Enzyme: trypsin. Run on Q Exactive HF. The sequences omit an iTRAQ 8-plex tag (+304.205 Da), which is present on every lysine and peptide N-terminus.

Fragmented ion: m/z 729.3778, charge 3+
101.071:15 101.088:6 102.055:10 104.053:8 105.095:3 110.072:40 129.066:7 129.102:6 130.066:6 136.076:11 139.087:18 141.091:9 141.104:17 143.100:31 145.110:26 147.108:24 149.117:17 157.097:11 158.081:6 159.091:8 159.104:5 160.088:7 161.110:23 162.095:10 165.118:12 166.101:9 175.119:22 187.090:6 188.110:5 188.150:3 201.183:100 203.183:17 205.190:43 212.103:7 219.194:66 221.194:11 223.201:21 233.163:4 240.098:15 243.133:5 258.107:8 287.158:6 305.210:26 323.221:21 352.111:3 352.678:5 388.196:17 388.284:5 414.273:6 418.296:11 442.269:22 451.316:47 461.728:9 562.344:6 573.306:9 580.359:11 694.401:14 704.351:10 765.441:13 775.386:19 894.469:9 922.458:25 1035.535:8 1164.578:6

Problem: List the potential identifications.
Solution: HMMAFIEQEANEK
Match probability: 0.99

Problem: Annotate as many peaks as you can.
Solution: 451.316 y1+, 110.072 H immonium, 305.210 intact tag, 922.458 b5+, 442.269 b1+, 775.386 b4+, 388.196 b4++, 101.071 Q immonium, 694.401 y3+, 765.441 y4+, 580.359 y2+, 704.351 b3+, 102.055 E immonium, 461.728 b5++, 573.306 b2+, 894.469 y5+, 104.053 M immonium, 1035.535 b6+, 414.273 a1+, 1164.578 b7+, 562.344 y2-H2O+, 287.158 b2++, 352.678 b3++

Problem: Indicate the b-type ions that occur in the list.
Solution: b1, b2, b3, b4, b5, b6 and b7.

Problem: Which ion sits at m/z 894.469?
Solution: You are looking at y5+ at m/z 894.469, which corresponds to the last 5 residues (EANEK), charge 1+.